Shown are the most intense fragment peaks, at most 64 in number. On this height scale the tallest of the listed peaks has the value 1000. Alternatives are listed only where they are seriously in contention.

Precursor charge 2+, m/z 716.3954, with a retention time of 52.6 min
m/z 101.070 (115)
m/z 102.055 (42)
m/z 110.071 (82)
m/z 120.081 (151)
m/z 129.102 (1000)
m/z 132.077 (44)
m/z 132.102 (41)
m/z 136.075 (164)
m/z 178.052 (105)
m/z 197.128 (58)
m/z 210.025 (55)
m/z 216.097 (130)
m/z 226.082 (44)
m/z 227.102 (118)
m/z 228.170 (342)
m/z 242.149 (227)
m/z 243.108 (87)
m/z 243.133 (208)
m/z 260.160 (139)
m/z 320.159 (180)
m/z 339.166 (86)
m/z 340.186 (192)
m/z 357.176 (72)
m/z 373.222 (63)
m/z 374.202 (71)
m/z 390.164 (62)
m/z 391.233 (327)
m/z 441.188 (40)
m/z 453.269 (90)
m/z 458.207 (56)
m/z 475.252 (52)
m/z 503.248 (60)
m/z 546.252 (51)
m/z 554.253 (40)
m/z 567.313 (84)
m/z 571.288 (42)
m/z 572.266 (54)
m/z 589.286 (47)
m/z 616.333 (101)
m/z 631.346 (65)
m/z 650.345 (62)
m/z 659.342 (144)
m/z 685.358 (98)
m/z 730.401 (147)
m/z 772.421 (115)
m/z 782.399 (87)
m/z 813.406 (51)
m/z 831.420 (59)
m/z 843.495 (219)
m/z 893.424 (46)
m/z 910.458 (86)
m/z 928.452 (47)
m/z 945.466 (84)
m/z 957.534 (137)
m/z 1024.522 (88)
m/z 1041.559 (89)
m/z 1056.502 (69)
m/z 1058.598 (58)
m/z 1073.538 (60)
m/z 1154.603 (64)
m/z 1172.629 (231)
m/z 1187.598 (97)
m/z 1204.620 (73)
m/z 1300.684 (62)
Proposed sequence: VKYPELLNTNQL
Match confidence: 0.99
PTMs: none; Explained intensity: 54%; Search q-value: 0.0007; Organism: Mus musculus
Annotated peaks:
132.102	y1
260.160	y2
374.202	y3
475.252	y4
589.286	y5
1041.559	y9
1204.620	y10
228.170	b2
391.233	b3
843.495	b7
957.534	b8
1172.629	b10
1300.684	b11
242.149	y2-H2O
243.133	y2-NH3
357.176	y3-NH3
571.288	y5-H2O
572.266	y5-NH3
685.358	y6-NH3
1024.522	y9-NH3
1187.598	y10-NH3
373.222	b3-H2O
216.097	internal NT
227.102	internal PE
243.108	internal NQ
340.186	internal PEL
390.164	internal YPE
453.269	internal PELL
503.248	internal YPEL
567.313	internal PELLN
101.070	Imm-Q
102.055	Imm-E
136.075	Imm-Y

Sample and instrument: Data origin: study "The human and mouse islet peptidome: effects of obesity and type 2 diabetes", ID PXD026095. The study covers Homo sapiens and Mus musculus. The peptides went into the measurement without being digested by a protease. The measurements were made on Q Exactive.